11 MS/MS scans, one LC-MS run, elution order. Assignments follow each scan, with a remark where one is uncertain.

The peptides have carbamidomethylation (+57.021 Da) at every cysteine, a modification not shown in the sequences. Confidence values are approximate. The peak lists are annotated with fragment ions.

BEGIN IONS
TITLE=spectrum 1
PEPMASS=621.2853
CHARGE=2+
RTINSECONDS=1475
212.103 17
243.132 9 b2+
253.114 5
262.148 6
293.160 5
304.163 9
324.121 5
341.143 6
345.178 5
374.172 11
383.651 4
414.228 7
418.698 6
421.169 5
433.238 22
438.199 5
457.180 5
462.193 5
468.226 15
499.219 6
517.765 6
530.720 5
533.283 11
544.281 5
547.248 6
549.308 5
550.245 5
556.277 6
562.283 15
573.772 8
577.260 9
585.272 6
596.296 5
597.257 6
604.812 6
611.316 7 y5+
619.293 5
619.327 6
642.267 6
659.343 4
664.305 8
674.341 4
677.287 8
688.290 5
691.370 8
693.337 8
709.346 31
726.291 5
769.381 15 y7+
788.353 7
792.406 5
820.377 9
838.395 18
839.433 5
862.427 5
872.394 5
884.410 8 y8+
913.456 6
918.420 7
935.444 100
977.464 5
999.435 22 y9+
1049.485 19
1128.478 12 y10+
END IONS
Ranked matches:
1. IEDDGTTSTFR - probable

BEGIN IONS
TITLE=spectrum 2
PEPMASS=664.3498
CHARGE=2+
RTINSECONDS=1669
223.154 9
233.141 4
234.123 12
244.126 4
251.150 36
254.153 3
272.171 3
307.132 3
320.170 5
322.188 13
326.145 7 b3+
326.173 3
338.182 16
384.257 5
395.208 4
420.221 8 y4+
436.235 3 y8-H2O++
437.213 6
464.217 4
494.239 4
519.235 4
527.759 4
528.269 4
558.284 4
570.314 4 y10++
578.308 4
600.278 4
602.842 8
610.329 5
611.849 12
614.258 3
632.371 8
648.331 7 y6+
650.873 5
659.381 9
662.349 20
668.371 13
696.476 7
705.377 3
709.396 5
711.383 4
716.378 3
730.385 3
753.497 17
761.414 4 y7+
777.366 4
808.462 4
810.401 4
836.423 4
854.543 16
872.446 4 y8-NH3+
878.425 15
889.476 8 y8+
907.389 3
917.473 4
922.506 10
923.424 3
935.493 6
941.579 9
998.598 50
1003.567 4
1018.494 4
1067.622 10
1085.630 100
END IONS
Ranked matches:
1. STHIQLLDGSTR - probable

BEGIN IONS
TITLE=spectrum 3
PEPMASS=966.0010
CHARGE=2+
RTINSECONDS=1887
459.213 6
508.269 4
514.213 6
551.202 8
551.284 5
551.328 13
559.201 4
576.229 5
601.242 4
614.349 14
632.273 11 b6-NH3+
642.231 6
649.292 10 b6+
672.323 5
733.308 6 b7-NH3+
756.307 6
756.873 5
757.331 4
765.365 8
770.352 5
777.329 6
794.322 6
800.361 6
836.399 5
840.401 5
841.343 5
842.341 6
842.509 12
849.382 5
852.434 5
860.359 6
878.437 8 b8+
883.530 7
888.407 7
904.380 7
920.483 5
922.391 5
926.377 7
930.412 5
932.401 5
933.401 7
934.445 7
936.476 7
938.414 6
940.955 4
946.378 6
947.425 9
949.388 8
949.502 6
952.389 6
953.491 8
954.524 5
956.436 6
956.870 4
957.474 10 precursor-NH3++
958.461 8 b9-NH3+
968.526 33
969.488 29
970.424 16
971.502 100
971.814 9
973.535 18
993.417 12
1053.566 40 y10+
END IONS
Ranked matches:
1. SSFNNVTKPPGQIVEASR - possible

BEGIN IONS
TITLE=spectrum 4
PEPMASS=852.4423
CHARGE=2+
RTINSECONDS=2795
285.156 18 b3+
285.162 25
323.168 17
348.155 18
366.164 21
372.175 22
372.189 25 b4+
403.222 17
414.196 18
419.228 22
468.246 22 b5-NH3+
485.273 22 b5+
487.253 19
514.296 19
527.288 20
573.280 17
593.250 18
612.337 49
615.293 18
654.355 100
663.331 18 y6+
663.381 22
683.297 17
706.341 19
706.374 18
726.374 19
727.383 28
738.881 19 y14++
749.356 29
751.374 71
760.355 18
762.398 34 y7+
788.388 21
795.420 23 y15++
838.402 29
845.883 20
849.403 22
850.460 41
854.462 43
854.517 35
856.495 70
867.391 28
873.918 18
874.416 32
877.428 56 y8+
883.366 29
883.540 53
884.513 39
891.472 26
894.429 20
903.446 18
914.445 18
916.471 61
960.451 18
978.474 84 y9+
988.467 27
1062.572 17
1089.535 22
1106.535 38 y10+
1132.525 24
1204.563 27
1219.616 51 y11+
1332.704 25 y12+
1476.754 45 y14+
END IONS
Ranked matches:
1. NIGSLLQTDVSSQVDK - confident

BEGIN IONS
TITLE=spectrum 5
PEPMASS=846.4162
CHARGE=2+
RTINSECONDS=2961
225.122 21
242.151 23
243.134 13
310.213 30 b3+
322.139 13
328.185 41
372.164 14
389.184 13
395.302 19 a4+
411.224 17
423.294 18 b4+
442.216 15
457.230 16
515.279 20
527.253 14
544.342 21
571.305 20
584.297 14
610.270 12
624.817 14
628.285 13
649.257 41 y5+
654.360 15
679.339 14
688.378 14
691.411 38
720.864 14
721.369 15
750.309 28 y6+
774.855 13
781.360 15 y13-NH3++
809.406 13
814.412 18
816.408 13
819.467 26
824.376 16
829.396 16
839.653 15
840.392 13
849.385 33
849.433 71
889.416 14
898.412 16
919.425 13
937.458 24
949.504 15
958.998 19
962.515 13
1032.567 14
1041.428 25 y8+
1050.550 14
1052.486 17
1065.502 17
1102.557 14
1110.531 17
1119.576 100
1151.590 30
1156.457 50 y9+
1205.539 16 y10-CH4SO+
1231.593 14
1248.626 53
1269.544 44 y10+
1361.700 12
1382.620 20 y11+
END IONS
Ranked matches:
1. LPVILDQYTPDM[Oxidation]DR - probable

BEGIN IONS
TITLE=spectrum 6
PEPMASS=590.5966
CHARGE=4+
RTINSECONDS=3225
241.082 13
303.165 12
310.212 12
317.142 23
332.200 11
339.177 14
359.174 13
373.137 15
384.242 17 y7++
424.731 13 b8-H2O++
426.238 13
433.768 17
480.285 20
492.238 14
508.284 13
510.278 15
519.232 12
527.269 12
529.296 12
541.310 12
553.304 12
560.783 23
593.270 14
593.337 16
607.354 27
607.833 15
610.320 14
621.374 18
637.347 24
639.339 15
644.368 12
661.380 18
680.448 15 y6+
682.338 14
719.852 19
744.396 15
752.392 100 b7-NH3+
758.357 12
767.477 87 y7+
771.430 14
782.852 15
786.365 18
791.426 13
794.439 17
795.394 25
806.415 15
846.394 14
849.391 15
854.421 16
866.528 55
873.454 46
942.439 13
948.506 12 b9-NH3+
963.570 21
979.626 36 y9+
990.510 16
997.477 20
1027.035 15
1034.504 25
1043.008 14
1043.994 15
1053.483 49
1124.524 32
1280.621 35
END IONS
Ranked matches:
1. QAIVDKNPVVSSAALVSGLHLLK - possible

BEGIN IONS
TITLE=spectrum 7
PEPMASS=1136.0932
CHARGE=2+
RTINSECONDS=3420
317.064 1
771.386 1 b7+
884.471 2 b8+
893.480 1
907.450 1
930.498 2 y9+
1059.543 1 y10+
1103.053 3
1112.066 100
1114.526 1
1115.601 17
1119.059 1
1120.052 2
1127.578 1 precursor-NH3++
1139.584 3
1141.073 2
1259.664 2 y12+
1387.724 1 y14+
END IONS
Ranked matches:
1. LQIASEEIGASLEEQSGGALLR - possible

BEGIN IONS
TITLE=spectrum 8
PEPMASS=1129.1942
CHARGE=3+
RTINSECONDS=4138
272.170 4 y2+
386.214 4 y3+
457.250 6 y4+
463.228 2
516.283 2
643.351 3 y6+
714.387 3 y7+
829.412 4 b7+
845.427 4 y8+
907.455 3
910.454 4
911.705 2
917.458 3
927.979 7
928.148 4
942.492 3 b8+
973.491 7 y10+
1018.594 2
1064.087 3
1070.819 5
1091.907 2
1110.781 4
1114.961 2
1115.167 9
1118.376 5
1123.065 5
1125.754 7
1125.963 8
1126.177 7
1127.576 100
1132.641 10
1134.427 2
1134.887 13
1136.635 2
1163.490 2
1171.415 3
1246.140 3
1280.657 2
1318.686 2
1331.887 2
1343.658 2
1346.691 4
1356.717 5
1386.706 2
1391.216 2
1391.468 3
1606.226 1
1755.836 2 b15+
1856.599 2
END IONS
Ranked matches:
1. VVEMQEILDQQLAEEAAEAEGEGAMASVANPR - probable

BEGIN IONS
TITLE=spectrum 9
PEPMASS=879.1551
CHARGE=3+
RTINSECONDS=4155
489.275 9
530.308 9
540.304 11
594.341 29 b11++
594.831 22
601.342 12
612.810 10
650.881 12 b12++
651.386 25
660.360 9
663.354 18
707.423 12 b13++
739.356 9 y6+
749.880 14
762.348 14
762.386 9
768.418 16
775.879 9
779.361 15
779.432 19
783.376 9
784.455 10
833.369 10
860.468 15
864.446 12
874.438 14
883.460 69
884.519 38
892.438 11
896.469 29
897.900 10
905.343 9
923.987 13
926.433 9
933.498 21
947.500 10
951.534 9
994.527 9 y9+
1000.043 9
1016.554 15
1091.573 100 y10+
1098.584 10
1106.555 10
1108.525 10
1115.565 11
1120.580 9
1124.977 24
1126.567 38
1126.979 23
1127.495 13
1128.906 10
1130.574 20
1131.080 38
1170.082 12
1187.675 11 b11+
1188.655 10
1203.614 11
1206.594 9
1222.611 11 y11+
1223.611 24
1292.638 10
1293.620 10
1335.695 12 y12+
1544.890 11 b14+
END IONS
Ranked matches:
1. KLALGSVNQYIIIMPAALYNSLDK - probable

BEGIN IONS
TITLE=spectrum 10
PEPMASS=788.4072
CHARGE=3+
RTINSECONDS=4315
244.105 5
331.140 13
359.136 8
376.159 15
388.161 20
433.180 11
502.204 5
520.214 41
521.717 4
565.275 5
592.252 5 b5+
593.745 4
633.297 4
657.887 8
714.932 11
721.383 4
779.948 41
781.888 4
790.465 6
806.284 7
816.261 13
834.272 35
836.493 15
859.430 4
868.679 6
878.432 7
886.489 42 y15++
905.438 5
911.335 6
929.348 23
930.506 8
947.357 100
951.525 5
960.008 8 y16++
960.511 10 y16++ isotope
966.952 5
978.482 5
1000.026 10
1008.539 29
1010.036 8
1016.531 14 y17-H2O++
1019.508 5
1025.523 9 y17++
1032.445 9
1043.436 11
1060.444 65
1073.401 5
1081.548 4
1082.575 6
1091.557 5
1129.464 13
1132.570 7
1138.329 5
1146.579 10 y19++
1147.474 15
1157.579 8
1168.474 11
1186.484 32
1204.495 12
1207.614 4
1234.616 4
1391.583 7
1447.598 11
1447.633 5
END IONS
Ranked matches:
1. AELMM[Oxidation]PYAQHLLQFVELVSK - possible

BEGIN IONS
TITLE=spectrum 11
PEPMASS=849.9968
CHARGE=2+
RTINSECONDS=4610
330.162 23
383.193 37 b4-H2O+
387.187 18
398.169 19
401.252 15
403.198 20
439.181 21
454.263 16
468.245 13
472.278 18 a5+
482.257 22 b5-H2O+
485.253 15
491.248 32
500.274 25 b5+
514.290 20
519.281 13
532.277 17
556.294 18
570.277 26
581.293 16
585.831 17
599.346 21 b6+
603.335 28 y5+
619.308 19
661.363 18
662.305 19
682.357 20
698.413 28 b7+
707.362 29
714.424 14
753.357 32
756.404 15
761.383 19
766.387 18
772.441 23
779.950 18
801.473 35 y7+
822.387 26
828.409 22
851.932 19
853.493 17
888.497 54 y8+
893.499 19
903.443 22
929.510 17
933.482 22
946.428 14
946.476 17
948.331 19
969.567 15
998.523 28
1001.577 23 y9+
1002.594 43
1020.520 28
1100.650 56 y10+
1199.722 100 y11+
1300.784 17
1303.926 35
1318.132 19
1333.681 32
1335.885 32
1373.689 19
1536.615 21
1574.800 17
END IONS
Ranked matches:
1. AIDTVVVLSVVLDEVK - probable

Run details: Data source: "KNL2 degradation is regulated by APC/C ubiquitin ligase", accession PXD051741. The sample was taken from Arabidopsis thaliana. The study asks how the kinetochore protein KNL2 is degraded in Arabidopsis and tests the role of the APC/C ubiquitin ligase. Tagged KNL2 was affinity-purified from Arabidopsis suspension cells, and the co-purified proteins were identified by gel-based LC-MS/MS to find interaction partners, including ubiquitin-pathway proteins. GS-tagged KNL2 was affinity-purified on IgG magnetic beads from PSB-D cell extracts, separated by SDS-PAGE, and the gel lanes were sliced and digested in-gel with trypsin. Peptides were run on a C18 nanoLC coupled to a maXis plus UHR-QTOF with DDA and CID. Sample details: extract: IgG bead affinity purification, in-gel tryptic digest. Cleaved with trypsin. Acquisition instrument: maXis.